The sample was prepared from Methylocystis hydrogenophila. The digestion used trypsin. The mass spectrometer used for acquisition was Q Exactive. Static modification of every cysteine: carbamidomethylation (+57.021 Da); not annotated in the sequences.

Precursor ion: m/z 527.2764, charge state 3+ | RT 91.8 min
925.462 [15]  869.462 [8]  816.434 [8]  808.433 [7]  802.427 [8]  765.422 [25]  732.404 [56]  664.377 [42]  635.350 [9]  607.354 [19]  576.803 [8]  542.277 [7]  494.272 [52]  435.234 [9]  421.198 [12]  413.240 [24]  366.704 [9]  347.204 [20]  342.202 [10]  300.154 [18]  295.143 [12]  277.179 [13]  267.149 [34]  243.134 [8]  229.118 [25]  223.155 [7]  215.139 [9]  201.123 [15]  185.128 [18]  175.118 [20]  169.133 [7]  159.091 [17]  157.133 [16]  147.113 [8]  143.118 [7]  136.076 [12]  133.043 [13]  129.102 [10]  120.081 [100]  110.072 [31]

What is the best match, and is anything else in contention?
- IDIALECTGLFTAR (secure)

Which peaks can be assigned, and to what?
120.081	imm F
133.043	imm C(cam)
157.133	int. IA-CO
175.118	y1
185.128	int. IA
201.123	a2
215.139	int. LE-CO
229.118	b2
243.134	int. LE
300.154	int. DIA
342.202	b3
347.204	y3
413.240	b4
494.272	y4
607.354	y5
664.377	y6
765.422	y7
925.462	y8

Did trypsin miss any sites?
None were missed.

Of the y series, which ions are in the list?
y1, y3, y4, y5, y6, y7 and y8.

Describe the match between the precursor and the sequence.
Compared with the calculated m/z (527.2765), the error amounts to -0.1 ppm.

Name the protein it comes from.
Glyceraldehyde-3-phosphate dehydrogenase (gap, A0ABX6ELL7, Methylocystis rosea), residues 92 to 105.